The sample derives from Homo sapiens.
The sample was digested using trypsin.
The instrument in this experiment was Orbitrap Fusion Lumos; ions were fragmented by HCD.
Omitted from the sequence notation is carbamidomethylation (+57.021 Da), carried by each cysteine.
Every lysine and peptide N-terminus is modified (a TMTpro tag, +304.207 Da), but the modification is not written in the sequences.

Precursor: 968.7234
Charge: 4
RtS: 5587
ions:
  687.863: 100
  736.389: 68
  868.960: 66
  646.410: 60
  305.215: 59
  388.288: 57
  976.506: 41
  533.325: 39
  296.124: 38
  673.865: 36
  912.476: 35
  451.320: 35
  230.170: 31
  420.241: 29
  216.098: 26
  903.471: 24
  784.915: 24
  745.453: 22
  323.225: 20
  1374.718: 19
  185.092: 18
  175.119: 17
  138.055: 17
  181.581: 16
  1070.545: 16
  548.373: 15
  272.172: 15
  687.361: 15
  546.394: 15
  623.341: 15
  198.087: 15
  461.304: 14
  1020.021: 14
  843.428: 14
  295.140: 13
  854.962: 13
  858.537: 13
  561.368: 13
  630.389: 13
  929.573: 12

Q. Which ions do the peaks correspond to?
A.
843.428 y4
420.241 b1 +D
533.325 b2 +L
646.410 b3 +L
623.341 b9(2+)
1374.718 b10 +E
687.863 b10(2+)
736.389 b11(2+) +P
784.915 b12(2+) +P
868.960 b14(2+) +PA
912.476 b15(2+) +S
976.506 b16(2+) +Q
1020.021 b17(2+) +S
1070.545 b18(2+) +T
185.092 y2-H3PO4
745.453 y4-H3PO4
858.537 y5-H3PO4
929.573 y6-H3PO4
903.471 b15-H2O(2+)
198.087 int(SQ-H2O)
216.098 int(SQ)
546.394 int(LK)
561.368 int(KQ)
305.215 intact tag

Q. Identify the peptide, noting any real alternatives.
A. DLLPSGSRDEPPPASQSTSQDCSQALKQS[Phospho]P
How sure: high, 98%

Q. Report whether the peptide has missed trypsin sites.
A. Missed cleavage count: 2; located after R8 and K27.

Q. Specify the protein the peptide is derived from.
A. Transport and Golgi organization protein 1 homolog (MIA3, Q5JRA6), residues 1878 to 1907.